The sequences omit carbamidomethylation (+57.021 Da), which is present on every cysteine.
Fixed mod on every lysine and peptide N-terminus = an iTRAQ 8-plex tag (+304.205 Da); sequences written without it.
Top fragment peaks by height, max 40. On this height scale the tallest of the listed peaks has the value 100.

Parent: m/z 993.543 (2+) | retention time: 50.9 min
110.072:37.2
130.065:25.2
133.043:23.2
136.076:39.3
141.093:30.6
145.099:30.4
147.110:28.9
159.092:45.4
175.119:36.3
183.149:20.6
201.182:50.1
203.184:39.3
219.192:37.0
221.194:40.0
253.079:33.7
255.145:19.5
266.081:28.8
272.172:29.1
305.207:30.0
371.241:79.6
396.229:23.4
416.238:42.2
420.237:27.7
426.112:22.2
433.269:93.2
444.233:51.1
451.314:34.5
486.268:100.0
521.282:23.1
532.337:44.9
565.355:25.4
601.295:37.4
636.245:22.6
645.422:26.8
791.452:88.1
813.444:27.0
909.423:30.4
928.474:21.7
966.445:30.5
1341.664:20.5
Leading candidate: QVLGQLDDLVN[Deamidated]DVPR
Confidence in the match: 99%
Formula: C79[13C]7H144N23[15N]O29 | Theoretical neutral mass: 1985.0736 Da | Cleavages seen: 10 of 14 | Order taken from the database: G4-D7, L9-V10
Fragment assignments:
175.12 y1
272.17 y2
371.24 y3
486.27 y4
601.30 y5
813.44 y7
928.47 y8
1341.66 y12
433.27 b1
532.34 b2
645.42 b3
255.15 y2-17

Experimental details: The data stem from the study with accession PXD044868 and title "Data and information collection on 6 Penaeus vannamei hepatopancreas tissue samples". Sampled organism(s): Penaeus vannamei. Conditions of this sample: material: hepatopancreas; treatment: white spot syndrome virus infection; time: 12 h post infection. The peptides result from digestion with trypsin. The spectra were recorded on Q Exactive HF.